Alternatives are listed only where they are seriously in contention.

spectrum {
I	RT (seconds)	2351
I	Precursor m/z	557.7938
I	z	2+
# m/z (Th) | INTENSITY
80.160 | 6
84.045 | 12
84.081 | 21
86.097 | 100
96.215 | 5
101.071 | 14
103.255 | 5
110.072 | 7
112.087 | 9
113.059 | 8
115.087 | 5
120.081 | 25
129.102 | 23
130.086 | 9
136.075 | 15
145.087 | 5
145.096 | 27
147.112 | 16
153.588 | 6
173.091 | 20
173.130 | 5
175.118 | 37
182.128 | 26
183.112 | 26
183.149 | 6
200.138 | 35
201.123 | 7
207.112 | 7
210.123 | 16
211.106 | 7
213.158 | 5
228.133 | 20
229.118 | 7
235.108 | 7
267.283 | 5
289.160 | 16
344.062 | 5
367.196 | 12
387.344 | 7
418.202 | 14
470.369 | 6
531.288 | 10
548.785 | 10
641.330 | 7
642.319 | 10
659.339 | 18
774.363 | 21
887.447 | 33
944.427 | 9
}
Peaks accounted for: y1 (175.118); y2 (289.160); y3 (418.202); y4 (531.288); y5 (659.339); y6 (774.363); y7 (887.447); b2 (228.133); y5-H2O (641.330); y5-NH3 (642.319); b2-H2O (210.123); b2-NH3 (211.106); a1 (101.071); a2 (200.138); prec-H2O++ (548.785); int(LD-CO) (201.123); int(VL) (213.158); int(LD) (229.118); imm. E-H2O (84.045); imm. L/I (86.097); imm. R-NH3 (112.087)
Hits:
1) QVLDQLENR - high, 99%
Molecular formula: C46H79N15O17
Error: -4.3 ppm
Matched intensity: 55%
Bonds covered: 7 of 8
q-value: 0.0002
Neutral mass: 1113.573 Da
Order taken from the database: Q1-V2

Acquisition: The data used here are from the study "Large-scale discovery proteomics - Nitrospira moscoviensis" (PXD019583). Sample origin: Nitrospira moscoviensis. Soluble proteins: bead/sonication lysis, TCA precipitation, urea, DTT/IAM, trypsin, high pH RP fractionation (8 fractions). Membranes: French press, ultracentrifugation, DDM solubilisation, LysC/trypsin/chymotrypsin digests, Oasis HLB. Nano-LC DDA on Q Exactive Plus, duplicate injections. Conditions of this sample: run type: fraction series; strain: M-1; genome: NZ_CP011801.1; material: cells; medium: NOB mineral salts medium with nitrite; setting: membrane bioreactor, steady state; extract: soluble protein fraction, high pH reversed-phase fractionated; fraction: high pH fraction 2. The digest was prepared with trypsin.